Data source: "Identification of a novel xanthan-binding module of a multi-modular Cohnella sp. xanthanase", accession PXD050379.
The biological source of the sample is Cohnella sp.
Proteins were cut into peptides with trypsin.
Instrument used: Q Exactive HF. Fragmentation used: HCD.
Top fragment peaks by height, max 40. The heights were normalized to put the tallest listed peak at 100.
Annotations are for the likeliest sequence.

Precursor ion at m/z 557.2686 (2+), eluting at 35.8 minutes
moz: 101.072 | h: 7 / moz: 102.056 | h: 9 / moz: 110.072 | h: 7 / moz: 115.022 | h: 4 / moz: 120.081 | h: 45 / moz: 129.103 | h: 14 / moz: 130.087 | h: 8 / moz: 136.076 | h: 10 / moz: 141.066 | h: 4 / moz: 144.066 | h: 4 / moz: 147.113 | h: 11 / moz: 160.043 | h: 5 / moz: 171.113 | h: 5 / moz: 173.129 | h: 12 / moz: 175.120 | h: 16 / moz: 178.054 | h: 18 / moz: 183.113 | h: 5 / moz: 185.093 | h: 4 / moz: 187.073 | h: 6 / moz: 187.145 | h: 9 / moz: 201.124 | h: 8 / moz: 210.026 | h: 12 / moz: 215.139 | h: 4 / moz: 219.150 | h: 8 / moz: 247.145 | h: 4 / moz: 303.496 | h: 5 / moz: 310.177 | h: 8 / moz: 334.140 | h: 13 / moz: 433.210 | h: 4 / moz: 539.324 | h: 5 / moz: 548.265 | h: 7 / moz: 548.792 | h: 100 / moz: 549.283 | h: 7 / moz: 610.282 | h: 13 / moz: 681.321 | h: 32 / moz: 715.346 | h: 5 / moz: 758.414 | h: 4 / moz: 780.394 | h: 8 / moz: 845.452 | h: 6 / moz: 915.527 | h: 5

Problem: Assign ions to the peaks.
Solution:
120.081,imm(F)
681.321,b6
175.120,y1
334.140,b3
102.056,imm(E)
780.394,y6
548.265,parent-H2O 2+
187.073,b2
433.210,b4

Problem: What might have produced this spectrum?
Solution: DAFVFTEER (almost certain)

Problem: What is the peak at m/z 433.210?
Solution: It is b4 at m/z 433.210: the first 4 residues (DAFV), charge 1+.

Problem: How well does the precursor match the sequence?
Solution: Using the theoretical m/z of 557.2642, one obtains an error of +7.9 ppm.

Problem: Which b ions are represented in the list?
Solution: b2, b3, b4 and b6.